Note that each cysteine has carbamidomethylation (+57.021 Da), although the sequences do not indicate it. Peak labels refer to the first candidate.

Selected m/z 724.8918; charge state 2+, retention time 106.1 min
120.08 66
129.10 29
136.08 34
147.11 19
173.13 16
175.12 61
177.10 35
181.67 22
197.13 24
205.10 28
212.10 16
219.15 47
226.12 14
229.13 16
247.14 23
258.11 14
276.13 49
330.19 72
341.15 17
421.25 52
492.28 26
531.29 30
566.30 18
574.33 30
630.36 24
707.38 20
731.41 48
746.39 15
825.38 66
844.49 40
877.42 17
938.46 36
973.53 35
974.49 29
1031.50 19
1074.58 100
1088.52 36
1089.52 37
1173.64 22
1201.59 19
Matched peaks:
120.08 F immonium
175.12 y1
177.10 a2
205.10 b2
258.11 GEA internal
276.13 b3
531.29 y5
630.36 y6
731.41 y7
844.49 y8
973.53 y9
1074.58 y10
1173.64 y11
Rank 1: GFAVTELTVGEAVR (very strong)
Molecular formula: C64H105N17O21; Intensity explained: 42%; Cleavages seen: 9 of 13; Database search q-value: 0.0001; Protein's organism: Mycobacterium tuberculosis; Order not shown by the fragments: G1-F2, G10-V13

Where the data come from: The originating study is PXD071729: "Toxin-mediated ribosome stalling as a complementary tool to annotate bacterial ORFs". The analysed material came from Mycobacterium tuberculosis H37Rv. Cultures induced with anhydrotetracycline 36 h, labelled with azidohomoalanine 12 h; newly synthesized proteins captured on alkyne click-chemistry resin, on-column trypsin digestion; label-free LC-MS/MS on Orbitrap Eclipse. Proteins were digested with trypsin. These spectra were measured on Orbitrap Eclipse.